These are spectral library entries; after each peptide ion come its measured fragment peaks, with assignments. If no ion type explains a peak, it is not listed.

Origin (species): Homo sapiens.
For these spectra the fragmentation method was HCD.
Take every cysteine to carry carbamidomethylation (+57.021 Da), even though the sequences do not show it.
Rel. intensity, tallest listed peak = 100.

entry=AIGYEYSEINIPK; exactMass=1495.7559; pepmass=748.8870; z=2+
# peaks
- 129.102   9 y1-H2O
- 136.076   45 Y immonium
- 147.113   10 y1
- 157.134   100 a2
- 185.129   44 b2
- 193.097   40 int GY-CO
- 217.082   5 int SE
- 221.092   25 int GY
- 226.154   9 y2-H2O
- 228.134   8 int IN
- 242.150   29 b3
- 244.166   74 y2
- 265.118   7 int YE-CO
- 293.113   10 int YE
- 350.135   18 int GYE
- 357.177   6 int EIN
- 357.249   7 y3
- 444.211   11 int SEIN
- 471.293   17 y4
- 584.376   14 y5
- 713.419   10 y6
- 800.452   32 y7
- 963.515   43 y8
- 1092.559   30 y9
- 1255.616   8 y10
- 1312.645   38 y11
Estimated confidence: confident

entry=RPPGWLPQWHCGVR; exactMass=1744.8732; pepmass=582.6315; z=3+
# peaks
- 157.108   13 y1-H2O
- 159.092   51 W immonium
- 175.119   15 y1
- 226.118   26 int PQ
- 297.660   13 b5++
- 314.653   27 y5++
- 331.209   15 y3
- 354.203   11 b6++
- 399.179   7 y6-NH3++
- 407.691   12 y6++
- 408.235   14 b4
- 463.210   8 y7-NH3++
- 491.239   54 y4
- 520.248   54 y8++
- 566.320   17 a5
- 576.958   17 p-NH3+++
- 577.289   22 b5-NH3
- 594.315   74 b5
- 628.298   76 y5
- 679.403   53 a6
- 707.398   100 b6
- 795.392   9 y13++
- 795.894   10 y13++ iso1
- 814.377   71 y6
- 904.514   12 a8
- 925.410   10 y7-NH3
- 932.509   48 b8
- 942.436   25 y7
- 1022.461   10 y8-NH3
- 1039.489   74 y8
- 1090.594   14 a9
- 1118.591   15 b9
Estimated confidence: confident

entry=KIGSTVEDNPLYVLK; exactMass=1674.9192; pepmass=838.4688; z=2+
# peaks
- 129.102   100 y1-H2O
- 130.087   10 y1-NH3
- 136.076   17 Y immonium
- 147.113   34 y1
- 185.165   6 int VL-CO
- 213.159   7 int VL
- 242.185   10 b2
- 260.196   30 y2
- 263.139   6 int YV
- 359.264   16 y3
- 374.204   8 int PLY
- 522.329   31 y4
- 732.463   12 y6
- 944.460   31 b9
- 1090.577   29 y9
- 1154.600   38 b11
- 1434.736   28 y13
Estimated confidence: confident

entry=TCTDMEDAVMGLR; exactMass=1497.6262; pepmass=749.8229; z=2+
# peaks
- 102.056   16 E immonium
- 104.053   9 M immonium
- 133.044   7 C(cam) immonium
- 143.118   10 int AV-CO
- 171.113   17 int AV
- 175.119   25 y1
- 234.091   30 a2
- 262.086   66 b2
- 345.225   21 y3
- 377.114   11 int CTD
- 476.265   30 y4
- 478.158   15 b4
- 610.275   8 y11-H2O++
- 646.370   31 y6
- 761.397   36 y7
- 890.439   49 y8
- 1021.481   37 y9
- 1136.508   45 y10
- 1237.556   100 y11
Estimated confidence: confident

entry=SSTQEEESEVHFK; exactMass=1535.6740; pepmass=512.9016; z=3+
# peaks
- 110.072   26 H immonium
- 129.103   19 y1-H2O
- 147.077   71 a2
- 147.114   25 y1
- 175.072   54 b2
- 212.104   30 int TQ-H2O
- 230.115   66 int TQ
- 241.082   39 int EE-H2O
- 258.109   34 b3-H2O
- 259.092   18 int EE
- 285.136   21 int HF
- 294.183   58 y2
- 373.697   22 y6++
- 429.212   16 y7-H2O++
- 431.243   75 y3
- 493.735   31 y8-H2O++
- 530.311   57 y4
- 558.255   42 y9-H2O++
- 567.260   14 y9++
- 622.286   54 y10-H2O++
- 622.782   83 y10-NH3++
- 659.352   36 y5
- 681.812   24 y11++
- 746.387   100 y6
- 857.427   16 y7-H2O
- 875.427   54 y7
- 1004.475   42 y8
- 1133.516   67 y9
Estimated confidence: confident